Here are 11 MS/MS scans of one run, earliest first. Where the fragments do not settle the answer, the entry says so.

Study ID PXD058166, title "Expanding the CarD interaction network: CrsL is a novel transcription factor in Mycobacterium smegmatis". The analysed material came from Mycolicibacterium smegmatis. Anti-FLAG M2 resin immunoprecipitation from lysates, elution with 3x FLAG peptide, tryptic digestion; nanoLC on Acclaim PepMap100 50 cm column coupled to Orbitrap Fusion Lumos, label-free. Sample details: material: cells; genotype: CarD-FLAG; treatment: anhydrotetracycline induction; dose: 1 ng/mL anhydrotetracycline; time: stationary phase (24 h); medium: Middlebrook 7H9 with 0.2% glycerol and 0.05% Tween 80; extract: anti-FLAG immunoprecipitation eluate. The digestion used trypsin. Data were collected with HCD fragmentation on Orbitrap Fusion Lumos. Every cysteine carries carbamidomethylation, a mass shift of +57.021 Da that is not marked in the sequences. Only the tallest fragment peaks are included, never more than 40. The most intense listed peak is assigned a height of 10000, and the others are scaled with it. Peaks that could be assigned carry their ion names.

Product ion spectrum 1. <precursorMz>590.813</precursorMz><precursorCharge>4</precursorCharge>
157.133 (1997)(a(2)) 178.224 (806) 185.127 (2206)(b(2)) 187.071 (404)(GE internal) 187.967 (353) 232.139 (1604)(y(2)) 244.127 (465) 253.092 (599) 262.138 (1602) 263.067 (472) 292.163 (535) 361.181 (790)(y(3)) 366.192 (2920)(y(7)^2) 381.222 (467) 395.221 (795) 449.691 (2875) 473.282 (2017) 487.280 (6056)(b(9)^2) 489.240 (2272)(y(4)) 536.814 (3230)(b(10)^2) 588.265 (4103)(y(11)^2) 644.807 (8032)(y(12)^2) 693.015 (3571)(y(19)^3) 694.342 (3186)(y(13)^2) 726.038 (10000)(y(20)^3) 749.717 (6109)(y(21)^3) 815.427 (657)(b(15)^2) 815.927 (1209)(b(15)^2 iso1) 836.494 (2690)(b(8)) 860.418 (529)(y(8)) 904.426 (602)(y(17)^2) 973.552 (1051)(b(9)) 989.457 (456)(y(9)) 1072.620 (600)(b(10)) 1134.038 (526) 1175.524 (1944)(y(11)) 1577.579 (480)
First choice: LAVLRPGEHVLGEEEGGKQEGR (99%)
PTMs: none
Chemical formula: C100H166N32O34
Species: Mycolicibacterium smegmatis
Observed mass: 2359.223 Da

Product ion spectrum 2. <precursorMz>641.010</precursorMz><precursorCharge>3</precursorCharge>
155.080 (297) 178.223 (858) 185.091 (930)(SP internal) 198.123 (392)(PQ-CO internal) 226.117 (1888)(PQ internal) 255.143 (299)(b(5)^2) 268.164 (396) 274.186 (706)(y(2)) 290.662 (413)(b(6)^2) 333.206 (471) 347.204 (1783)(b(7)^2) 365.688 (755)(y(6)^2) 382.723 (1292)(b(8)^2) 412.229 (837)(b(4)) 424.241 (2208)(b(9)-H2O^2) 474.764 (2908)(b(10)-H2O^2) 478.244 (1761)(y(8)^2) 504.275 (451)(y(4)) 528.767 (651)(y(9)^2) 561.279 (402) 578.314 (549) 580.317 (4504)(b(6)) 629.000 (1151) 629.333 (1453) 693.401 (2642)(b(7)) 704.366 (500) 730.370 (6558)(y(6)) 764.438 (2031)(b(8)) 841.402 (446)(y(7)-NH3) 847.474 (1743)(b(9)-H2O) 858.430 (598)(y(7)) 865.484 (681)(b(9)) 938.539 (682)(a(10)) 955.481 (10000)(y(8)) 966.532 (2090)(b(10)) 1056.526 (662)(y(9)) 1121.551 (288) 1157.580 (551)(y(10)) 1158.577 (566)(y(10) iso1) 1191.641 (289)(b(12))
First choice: RSPAPAIATTPQPETEVR (99%)
PTMs: none
Chemical formula: C82H137N25O28
Species: Mycolicibacterium smegmatis
Observed mass: 1920.008 Da

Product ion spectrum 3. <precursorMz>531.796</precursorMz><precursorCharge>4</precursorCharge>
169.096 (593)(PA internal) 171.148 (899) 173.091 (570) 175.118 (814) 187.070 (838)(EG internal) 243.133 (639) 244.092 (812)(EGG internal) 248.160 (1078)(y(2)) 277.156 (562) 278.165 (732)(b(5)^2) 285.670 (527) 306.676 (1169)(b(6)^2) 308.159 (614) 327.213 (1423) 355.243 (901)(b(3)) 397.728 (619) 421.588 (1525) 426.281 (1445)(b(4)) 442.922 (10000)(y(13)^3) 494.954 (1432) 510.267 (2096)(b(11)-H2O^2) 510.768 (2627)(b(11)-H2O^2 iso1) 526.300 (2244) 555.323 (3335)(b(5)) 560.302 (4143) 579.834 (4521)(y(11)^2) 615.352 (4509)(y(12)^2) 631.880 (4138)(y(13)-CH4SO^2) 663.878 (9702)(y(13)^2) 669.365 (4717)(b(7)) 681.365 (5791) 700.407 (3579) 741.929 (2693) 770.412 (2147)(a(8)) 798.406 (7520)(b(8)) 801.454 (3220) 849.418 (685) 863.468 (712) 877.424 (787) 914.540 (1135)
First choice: RVVAEGGEPAAGRPVLM[+15.9949]GITK (90%)
PTMs: oxidation on M17
Chemical formula: C91H158N28O28S
Species: Mycolicibacterium smegmatis
Observed mass: 2123.155 Da

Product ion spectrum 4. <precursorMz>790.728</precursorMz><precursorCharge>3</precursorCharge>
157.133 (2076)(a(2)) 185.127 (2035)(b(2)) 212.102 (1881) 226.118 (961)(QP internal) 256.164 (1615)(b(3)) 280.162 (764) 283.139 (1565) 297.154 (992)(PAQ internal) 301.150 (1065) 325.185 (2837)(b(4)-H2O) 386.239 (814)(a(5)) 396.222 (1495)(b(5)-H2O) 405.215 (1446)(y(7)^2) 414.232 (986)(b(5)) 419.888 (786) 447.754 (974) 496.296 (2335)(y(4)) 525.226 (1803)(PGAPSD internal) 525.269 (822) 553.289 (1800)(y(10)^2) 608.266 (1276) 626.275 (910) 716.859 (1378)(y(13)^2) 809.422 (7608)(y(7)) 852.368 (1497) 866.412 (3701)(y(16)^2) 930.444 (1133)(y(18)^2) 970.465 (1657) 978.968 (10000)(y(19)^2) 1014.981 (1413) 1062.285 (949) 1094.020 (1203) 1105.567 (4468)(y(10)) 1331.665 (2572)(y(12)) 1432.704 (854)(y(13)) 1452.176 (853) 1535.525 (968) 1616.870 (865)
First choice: ALASAPGAPSDTPEPAQPTDALHR (90%)
PTMs: none
Chemical formula: C101H160N30O36
Species: Mycolicibacterium smegmatis
Observed mass: 2369.162 Da

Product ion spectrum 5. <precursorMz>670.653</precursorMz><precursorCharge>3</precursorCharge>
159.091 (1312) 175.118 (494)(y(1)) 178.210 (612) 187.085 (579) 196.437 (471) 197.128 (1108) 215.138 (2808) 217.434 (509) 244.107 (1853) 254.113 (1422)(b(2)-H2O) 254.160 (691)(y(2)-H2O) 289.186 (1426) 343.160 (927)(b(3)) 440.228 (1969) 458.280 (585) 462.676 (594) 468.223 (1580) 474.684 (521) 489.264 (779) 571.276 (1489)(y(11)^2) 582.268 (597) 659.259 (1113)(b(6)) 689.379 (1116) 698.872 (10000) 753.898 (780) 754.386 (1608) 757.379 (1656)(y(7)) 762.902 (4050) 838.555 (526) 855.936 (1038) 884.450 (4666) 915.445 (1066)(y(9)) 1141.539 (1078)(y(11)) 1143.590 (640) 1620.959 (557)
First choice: [+42.0106]-TQADNSPLPESAGEAEVPR (90%)
PTMs: acetylation on the N-terminus
Chemical formula: C83H132N24O34
Species: Mycolicibacterium smegmatis
Observed mass: 2008.937 Da
Probably co-isolated: ELGWQPRPVEESIAEAAK, 3+, precursor 670.68. Ions: y(3) 289.19, y(5) 489.26, y(7) 689.38, y(11) 1143.59

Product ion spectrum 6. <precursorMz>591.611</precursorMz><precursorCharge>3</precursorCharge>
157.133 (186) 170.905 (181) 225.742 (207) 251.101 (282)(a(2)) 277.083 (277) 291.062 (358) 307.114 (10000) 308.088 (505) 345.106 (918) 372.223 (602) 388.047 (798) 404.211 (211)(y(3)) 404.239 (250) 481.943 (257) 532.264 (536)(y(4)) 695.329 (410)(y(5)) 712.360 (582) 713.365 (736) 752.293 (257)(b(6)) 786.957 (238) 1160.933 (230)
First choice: DYNVMEAAALYQQEK (90%)
PTMs: none
Chemical formula: C77H117N19O27S
Species: Mycolicibacterium smegmatis
Observed mass: 1771.811 Da

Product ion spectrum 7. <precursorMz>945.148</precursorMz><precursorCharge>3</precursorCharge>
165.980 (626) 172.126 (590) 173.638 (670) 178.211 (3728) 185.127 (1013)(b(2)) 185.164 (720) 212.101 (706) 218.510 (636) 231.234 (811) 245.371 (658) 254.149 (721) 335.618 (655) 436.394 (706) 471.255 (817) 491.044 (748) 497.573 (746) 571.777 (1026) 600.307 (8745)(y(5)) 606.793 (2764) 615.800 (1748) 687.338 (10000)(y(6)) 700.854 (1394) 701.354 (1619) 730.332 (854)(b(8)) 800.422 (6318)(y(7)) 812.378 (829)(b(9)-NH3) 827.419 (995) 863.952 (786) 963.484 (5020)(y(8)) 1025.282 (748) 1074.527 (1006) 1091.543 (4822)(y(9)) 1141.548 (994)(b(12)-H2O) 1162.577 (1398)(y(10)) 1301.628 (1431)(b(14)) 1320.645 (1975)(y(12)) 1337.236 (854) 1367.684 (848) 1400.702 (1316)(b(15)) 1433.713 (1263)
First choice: ALADTGNSVTQTAAVIGTAQYLSPEQAR (90%)
PTMs: none
Chemical formula: C120H197N35O44
Species: Mycolicibacterium smegmatis
Observed mass: 2832.422 Da

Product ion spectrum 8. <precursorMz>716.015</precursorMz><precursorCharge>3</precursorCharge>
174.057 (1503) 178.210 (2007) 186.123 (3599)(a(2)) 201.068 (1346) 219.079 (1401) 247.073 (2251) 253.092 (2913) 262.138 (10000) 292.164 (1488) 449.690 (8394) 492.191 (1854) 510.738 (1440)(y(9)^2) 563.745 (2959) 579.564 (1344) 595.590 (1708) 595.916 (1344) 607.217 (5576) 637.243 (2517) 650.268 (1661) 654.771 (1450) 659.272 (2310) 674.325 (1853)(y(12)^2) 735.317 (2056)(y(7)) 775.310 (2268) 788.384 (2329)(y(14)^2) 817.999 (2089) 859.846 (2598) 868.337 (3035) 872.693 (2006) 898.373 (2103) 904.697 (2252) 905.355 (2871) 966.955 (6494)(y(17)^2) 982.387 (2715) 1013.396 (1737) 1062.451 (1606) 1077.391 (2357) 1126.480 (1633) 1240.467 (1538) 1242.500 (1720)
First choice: NVDELIDLVDRESEGESAR (90%)
PTMs: none
Chemical formula: C87H144N26O37
Species: Mycolicibacterium smegmatis
Observed mass: 2145.023 Da

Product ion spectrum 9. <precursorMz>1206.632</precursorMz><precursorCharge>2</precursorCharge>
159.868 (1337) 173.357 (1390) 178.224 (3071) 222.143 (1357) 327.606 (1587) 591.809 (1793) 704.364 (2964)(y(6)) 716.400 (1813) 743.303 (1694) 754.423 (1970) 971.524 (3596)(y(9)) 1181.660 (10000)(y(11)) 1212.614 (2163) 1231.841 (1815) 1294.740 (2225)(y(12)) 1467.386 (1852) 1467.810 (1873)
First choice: TSGAWLSDGAATLPLPAVSQLNSR (60%); none of these (40%)
Observed mass: 2411.249 Da

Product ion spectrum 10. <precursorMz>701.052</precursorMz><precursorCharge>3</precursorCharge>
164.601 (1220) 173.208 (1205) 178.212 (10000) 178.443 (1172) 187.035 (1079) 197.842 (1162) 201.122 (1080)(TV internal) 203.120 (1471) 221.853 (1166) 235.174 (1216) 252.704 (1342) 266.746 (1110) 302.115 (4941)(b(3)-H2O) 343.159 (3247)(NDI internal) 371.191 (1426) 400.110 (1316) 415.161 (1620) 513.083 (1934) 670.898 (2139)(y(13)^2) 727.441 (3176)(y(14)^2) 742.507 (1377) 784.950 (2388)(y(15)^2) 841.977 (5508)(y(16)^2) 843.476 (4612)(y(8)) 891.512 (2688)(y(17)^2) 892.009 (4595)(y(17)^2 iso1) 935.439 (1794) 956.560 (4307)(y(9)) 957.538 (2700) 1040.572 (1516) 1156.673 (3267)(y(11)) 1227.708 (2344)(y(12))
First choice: STMVNDILATVLANKLNGAR (90%)
PTMs: none
Chemical formula: C89H157N27O29S
Species: Mycolicibacterium smegmatis
Observed mass: 2100.134 Da

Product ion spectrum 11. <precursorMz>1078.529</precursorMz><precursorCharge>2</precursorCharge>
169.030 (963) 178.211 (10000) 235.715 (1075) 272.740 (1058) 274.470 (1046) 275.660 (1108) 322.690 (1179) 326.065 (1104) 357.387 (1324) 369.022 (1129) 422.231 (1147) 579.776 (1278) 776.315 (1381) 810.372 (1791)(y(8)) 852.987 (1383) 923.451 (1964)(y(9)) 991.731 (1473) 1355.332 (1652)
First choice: YDAELEQALSIIGYDTAGAR (60%); none of these (40%)
Observed mass: 2155.043 Da